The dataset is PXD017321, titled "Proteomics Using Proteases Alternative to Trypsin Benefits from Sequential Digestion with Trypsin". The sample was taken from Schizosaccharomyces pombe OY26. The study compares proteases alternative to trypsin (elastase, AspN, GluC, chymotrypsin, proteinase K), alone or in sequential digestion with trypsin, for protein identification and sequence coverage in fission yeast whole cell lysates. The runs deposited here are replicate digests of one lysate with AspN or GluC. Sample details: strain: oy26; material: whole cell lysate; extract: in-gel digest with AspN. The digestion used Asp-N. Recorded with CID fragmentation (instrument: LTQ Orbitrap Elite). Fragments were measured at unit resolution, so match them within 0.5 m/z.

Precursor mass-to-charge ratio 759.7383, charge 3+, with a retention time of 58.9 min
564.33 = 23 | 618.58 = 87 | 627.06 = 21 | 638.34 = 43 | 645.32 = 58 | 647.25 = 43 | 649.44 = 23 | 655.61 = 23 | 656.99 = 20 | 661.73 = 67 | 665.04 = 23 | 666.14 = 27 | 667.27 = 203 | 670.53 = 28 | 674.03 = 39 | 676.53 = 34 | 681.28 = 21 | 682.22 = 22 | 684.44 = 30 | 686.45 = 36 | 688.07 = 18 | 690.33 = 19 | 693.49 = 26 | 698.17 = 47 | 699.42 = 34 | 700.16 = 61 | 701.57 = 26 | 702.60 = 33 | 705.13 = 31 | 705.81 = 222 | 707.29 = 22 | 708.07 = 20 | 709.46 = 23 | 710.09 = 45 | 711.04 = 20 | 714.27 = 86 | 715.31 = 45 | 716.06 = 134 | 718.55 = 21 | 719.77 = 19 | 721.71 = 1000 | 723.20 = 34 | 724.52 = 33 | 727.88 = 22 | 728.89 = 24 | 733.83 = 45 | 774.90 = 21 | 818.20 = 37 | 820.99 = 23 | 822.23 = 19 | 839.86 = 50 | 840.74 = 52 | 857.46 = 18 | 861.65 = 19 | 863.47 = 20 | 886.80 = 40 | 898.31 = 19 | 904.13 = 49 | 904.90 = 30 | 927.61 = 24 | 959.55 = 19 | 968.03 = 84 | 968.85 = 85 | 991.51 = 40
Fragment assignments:
y15^2	968.03
y17^3 +AR	721.71
y9^2 or b15^3	618.58
Possible identities:
- DARKKWGAEQVQIWRRSY (prob. 90%)
Monoisotopic mass: 2276.1927 Da | Precursor mass error: +0.2 ppm | Matched intensity: 32%